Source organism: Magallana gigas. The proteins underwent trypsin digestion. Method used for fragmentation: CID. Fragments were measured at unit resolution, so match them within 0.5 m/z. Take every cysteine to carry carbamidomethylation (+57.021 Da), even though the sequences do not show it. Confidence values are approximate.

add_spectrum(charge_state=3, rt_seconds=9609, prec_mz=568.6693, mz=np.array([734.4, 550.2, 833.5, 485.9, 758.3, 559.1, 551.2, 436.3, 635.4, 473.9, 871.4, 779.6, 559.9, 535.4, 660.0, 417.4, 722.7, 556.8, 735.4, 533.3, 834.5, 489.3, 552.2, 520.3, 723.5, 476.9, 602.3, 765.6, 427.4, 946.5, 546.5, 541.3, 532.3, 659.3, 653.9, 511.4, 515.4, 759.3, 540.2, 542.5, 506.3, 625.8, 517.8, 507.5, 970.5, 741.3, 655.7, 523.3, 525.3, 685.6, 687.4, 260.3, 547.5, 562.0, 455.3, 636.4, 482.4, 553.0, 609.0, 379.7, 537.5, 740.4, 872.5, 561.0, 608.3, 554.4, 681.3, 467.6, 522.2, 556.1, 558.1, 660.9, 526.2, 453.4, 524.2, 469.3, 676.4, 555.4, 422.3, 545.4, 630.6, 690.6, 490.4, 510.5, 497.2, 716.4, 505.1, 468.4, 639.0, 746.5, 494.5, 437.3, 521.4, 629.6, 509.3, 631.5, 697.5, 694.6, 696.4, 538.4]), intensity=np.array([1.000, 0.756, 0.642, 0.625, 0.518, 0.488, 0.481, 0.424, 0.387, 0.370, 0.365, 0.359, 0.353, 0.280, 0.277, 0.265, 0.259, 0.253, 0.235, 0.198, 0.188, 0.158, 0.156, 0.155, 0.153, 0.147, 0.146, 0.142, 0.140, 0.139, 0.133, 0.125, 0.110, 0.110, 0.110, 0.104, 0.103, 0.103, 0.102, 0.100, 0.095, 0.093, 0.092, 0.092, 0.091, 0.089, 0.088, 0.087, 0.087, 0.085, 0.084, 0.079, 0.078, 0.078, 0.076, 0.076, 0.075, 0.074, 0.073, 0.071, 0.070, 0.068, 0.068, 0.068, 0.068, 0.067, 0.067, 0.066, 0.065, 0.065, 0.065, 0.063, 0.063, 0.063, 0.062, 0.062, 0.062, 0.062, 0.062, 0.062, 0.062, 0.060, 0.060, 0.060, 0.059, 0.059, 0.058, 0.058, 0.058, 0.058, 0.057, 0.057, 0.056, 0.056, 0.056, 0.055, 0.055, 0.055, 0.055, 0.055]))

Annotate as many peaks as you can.
ion	m/z
y(4)	520.3
y(5)	635.4
y(6)	734.4
y(7)	833.5
y(7)(2+)	417.4
y(8)	946.5
y(8)(2+)	473.9
y(9)(2+)	523.3
y(14)(2+)	765.6
b(5)	489.3
b(6)	602.3
b(7)	659.3
b(8)	758.3
b(8)(2+)	379.7
b(9)	871.4
b(9)(2+)	436.3
b(10)	970.5
b(10)(2+)	485.9
b(11)(2+)	535.4
b(15)(2+)	779.6
y(6)-H2O	716.4
b(9)-H2O(2+)	427.4
b(10)-H2O(2+)	476.9
b(5) isotope	490.4
y(4) isotope	521.4
y(5) isotope	636.4
y(6) isotope	735.4
b(8) isotope	759.3
y(7) isotope	834.5
b(9) isotope	872.5

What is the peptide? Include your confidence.
SSSNIIGVLVVDFILK, probability 99%

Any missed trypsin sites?
Missed cleavages: none.

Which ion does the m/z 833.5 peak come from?
m/z 833.5 is identified as y(7), representing the last 7 residues (VVDFILK), charge 1+.